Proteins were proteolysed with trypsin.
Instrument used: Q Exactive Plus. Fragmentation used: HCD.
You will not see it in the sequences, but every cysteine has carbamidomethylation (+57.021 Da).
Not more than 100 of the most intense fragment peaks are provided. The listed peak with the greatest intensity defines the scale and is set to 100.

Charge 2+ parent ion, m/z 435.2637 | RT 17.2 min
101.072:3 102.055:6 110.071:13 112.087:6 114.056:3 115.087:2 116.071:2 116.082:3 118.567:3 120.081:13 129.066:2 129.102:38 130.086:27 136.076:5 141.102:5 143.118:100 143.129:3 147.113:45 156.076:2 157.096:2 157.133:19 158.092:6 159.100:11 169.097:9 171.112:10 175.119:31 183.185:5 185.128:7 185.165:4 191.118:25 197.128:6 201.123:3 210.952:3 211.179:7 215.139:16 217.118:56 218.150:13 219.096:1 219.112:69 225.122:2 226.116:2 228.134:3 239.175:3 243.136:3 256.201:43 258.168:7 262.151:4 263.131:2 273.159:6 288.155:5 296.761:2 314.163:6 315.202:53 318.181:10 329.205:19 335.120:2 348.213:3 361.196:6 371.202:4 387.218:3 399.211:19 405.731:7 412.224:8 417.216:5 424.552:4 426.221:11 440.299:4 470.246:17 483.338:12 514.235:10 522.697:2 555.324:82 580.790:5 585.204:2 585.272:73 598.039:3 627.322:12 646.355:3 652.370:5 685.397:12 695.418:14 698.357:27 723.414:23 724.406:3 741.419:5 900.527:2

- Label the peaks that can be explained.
  555.324 b5; 315.202 y3; 147.113 y1; 256.201 a3; 129.102 y1-H2O; 130.086 y1-NH3; 723.414 b7; 157.133 a2; 695.418 a7; 218.150 y2; 685.397 y6; 318.181 b6-NH3++; 185.128 b2; 112.087 R-NH3 immonium; 652.370 b6; 440.299 b4; 371.202 VRD internal; 201.123 y2-NH3

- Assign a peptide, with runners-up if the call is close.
  ALVRDPAK
Conf.: very strong
Next best: none

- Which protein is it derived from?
  NAD(P)-binding domain-containing protein (AXG93_685s1050, A0A176WFE3), residues 562 to 569.

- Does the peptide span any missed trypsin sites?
  1: after R4.